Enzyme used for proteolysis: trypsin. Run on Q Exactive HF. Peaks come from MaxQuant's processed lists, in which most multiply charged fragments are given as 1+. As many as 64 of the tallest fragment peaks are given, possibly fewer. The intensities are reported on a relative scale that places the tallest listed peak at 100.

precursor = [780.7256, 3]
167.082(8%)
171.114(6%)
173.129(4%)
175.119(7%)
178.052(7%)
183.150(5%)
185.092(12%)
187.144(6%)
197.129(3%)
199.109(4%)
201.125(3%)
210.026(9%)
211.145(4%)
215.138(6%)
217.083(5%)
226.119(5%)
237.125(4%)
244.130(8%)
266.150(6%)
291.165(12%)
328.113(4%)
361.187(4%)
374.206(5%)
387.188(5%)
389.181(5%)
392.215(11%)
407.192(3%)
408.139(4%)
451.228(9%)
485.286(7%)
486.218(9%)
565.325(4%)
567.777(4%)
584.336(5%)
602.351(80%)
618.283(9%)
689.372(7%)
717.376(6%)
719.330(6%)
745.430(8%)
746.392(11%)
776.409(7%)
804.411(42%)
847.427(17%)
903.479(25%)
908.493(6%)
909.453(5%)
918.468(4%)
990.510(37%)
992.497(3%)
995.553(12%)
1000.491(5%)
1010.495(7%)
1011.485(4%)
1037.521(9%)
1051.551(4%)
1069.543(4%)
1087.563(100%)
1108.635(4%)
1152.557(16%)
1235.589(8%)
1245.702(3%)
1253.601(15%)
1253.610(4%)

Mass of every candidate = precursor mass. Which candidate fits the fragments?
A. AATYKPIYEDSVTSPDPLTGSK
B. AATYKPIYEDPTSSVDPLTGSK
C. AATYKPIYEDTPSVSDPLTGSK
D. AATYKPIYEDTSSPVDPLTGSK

The answer is C, AATYKPIYEDTPSVSDPLTGSK. b and y ions matched: 11 for A, 12 for B, 15 for C and 12 for D.

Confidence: 99%
Assignments:
1087.56	y11
602.35	y6
804.41	y8
990.51	y10
903.48	y9
1152.56	b10
1253.60	b11
291.17	y3
185.09	int(PS)
392.22	y4
486.22	int(PSVSD)
1037.52	b9
1235.59	b11-H2O
745.43	b7
244.13	b3
167.08	int(PS-H2O)
908.49	b8
717.38	y7
215.14	int(LT)
187.14	int(LT-CO)
171.11	int(TP-CO)
584.34	y6-H2O
389.18	b4-H2O
374.21	y4-H2O
183.15	int(PI-CO)
217.08	int(DT)
226.12	b3-H2O
1069.54	y11-H2O
408.14	int(YED)
567.78	b10-H2O²⁺
211.15	int(PI)
199.11	int(TP)
197.13	int(LT-H2O)
407.19	b4